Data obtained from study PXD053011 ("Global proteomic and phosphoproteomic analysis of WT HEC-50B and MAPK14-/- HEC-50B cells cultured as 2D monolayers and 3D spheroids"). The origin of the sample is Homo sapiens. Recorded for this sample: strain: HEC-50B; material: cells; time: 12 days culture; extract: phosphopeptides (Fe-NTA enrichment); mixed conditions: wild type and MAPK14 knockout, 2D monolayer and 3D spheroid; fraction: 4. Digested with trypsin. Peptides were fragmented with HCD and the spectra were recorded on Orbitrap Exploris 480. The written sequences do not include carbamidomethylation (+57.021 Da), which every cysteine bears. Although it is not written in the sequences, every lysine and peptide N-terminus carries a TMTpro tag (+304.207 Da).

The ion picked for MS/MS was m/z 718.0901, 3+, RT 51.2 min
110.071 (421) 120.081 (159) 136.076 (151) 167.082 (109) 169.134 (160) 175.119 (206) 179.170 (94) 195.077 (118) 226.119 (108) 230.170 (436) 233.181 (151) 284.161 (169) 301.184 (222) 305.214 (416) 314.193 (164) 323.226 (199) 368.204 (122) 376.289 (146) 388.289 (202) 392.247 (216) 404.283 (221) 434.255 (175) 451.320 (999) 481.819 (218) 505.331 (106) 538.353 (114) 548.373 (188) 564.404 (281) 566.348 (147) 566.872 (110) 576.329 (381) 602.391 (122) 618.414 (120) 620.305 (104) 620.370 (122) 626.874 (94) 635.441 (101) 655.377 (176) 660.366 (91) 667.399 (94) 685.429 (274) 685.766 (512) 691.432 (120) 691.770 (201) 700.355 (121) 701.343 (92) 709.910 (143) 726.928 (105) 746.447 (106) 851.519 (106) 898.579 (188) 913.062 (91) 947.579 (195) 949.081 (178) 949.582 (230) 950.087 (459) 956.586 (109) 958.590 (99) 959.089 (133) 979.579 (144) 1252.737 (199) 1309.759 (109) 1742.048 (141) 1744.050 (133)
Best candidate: VKGS(+79.97)LGATGEIK (confidence 99%)
Theoretical neutral mass: 2151.2486 Da
Precursor error: -0.1 ppm
Backbone bonds with an ion: 5 of 11
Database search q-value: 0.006
Source protein: Neuroblast differentiation-associated protein AHNAK (AHNAK, Q09666)
Species: Homo sapiens
Order taken from the database: K2-L5, G6-A7, T8-E10
Fragment matches: y(1)+ (451.320) | y(2)+ (564.404) | y(5)+ (851.519) | y(7)+ (979.579) | b(1)+ (404.283) | b(4)-H3PO4++ (481.819) | b(6)-H3PO4++ (566.872) | b(7)-H3PO4++ (602.391) | a(1)+ (376.289) | p-H3PO4+++ (685.429) | cleaved tag (305.214) | p-H3PO4+++ iso1 (685.766)